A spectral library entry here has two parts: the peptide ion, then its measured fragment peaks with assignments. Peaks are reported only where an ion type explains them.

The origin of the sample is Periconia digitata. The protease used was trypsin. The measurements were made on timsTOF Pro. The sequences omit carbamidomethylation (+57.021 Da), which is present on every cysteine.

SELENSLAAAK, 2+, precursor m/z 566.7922
916.504  999 [y9]
803.421  958 [y8]
674.377  694 [y7]
560.340  155 [y6]
785.409  147 [y8-H2O]
899.476  38 [y9-NH3]
360.223  34 [y4]
330.163  30 [b3]
289.183  30 [y3]
450.238  28 [y9-NH3 2+]
243.132  27 [int(EL)]
215.137  20 [int(EL-CO)]
643.249  19 [b6-NH3]
Confidence: 99%

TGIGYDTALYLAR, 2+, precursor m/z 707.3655
1413.720  999 [prec]
1142.575  824 [y10]
922.492  567 [y8]
1085.555  330 [y9]
522.294  232 [y4]
807.464  208 [y7]
1255.662  150 [y11]
635.387  148 [y5]
648.336  53 [y12-NH3 2+]
761.340  46 [b8-H2O]
579.274  41 [a6]
1124.565  36 [y10-H2O]
607.274  32 [b6]
492.235  32 [b5]
474.223  28 [b5-H2O]
Confidence: 99%

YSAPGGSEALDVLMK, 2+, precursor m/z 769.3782
1216.622  999 [y12]
1537.751  463 [prec]
1287.658  351 [y13]
1119.572  51 [y11]
918.491  32 [y8]
760.376  32 [prec-H2O 2+]
1062.540  24 [y10]
304.126  22 [b3-H2O]
1198.604  21 [y12-H2O]
1005.524  19 [y9]
718.417  19 [y6]
391.233  16 [y3]
233.088  15 [b2-H2O]
789.446  15 [y7]
490.298  11 [y4]
Confidence: 99%